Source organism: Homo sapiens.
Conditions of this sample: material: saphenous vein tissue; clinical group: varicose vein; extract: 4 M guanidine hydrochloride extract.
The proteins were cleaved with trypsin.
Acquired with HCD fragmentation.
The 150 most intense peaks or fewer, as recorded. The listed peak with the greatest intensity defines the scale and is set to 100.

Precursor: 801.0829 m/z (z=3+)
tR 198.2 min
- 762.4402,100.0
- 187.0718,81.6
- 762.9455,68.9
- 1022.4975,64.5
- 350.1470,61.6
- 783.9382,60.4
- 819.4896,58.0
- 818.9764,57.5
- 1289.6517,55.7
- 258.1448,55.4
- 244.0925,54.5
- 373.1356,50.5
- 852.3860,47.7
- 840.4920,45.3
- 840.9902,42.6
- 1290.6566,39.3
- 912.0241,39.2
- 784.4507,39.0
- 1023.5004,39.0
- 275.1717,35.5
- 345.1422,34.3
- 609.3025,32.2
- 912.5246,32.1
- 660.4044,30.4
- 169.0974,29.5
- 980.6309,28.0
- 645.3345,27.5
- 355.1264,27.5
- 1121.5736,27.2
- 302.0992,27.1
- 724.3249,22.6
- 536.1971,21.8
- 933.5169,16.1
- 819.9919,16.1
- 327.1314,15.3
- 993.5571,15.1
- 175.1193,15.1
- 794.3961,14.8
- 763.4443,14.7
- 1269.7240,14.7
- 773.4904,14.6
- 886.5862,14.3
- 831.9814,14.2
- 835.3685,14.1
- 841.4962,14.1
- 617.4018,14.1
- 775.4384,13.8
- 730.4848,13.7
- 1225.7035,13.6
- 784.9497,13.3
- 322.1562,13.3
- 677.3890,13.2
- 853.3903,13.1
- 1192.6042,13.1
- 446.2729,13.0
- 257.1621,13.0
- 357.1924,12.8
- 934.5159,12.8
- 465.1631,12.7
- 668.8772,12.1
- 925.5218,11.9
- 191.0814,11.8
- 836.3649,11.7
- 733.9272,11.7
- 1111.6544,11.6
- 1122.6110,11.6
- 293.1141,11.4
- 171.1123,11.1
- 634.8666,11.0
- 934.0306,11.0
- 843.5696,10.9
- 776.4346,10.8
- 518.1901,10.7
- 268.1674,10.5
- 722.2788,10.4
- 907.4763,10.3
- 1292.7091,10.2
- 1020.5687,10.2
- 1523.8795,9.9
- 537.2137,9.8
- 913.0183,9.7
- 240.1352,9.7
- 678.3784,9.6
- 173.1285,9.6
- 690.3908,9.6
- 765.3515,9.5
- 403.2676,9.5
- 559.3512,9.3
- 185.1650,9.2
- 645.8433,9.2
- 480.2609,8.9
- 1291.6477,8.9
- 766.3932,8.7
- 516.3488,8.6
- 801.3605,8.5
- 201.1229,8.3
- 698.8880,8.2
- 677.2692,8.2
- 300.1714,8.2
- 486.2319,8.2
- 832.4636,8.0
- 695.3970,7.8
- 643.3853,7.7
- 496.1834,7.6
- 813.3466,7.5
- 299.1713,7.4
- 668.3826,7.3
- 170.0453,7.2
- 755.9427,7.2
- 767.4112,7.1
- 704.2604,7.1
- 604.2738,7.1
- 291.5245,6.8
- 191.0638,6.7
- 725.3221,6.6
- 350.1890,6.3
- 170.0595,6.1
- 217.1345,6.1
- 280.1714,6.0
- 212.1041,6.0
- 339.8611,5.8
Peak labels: 257.1621: y2-H2O | 258.1448: y2-NH3 | 275.1717: y2 | 299.1713: int(GLQ) | 302.0992: int(DGE) | 357.1924: int(WLG) | 403.2676: y3 | 465.1631: int(DGEY) | 516.3488: y4 | 617.4018: y5 | 668.3826: y11-H2O²⁺ | 668.8772: y11-NH3²⁺ | 677.3890: y11²⁺ | 730.4848: y6 | 733.9272: y12²⁺ | 762.4402: y13²⁺ | 762.9455: y13²⁺+i | 763.4443: y13²⁺+2i | 818.9764: y14²⁺ | 843.5696: y7 | 912.0241: y15²⁺ | 912.5246: y15²⁺+i | 913.0183: y15²⁺+2i | 980.6309: y8 | 993.5571: y16²⁺ | 1111.6544: y9 | 1225.7035: y10 | 1523.8795: y13
Candidates, best first:
1. (+43.01)-ADGEYWLGLQNMHLLTLKQK (prob. 75%)
2. ADGEYWLGLQNMHLLTLK(+43.01)QK (prob. 25%)
The site of the modification is ambiguous.
Source protein: Microfibril-associated glycoprotein 4 (MFAP4, P55083) | Protein's organism: Homo sapiens